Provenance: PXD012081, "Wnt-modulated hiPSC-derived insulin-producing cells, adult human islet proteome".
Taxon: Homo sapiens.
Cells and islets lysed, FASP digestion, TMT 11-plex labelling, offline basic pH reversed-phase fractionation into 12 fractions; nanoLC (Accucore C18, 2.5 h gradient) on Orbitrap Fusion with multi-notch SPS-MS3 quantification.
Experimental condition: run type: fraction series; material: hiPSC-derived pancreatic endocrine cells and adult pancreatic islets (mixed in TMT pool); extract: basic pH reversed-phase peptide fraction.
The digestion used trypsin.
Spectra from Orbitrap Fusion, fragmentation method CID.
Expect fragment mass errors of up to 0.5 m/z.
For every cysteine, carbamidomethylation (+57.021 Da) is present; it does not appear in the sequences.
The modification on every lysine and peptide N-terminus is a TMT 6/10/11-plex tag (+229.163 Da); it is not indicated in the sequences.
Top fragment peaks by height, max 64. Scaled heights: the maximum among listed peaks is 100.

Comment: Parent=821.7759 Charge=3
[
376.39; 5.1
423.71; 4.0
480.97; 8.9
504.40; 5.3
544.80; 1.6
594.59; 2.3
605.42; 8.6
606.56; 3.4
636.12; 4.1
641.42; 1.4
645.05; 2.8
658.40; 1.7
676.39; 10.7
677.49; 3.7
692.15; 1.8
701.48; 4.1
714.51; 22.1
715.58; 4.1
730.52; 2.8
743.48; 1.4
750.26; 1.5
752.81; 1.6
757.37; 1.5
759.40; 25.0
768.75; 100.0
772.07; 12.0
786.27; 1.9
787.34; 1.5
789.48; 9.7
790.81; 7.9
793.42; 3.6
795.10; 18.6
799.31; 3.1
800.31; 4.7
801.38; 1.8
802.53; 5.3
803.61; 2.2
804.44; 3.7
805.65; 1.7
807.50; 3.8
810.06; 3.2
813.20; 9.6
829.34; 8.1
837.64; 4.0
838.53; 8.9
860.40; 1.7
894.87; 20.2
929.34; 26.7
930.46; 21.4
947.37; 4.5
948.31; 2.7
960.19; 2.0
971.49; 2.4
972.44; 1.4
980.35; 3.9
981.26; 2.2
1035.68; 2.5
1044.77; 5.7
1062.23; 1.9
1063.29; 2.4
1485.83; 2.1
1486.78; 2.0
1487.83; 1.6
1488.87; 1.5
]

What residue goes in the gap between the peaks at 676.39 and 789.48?
Peak-to-peak difference 113.09; matches leucine or isoleucine (L/I), residue mass 113.08.

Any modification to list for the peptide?
Modifications to report: none.

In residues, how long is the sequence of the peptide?
Residue count: 18.

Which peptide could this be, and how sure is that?
RDQTDDQVTIDSALATQK
Confidence in the match: confident, 99%

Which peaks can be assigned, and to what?
376.39 (y1), 480.97 (b6 2+), 504.40 (y2), 605.42 (y3), 606.56 (y3 isotope), 645.05 (b9 2+), 676.39 (y4), 677.49 (y4 isotope), 701.48 (b10 2+), 730.52 (b4), 789.48 (y5), 793.42 (b12-H2O 2+), 802.53 (b12 2+), 810.06 (y13 2+), 829.34 (b13-H2O 2+ or b13-NH3 2+), 894.87 (b14 2+), 971.49 (b16-H2O 2+), 1035.68 (b17-H2O 2+), 1485.83 (y12-H2O), 1486.78 (y12-H2O isotope)

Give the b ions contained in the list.
b4, b6, b9, b10, b12 and b14.

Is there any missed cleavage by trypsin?
Yes, 1: after R1.

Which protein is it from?
Isocitrate dehydrogenase [NADP], mitochondrial (IDH2, P48735), residues 89 to 106.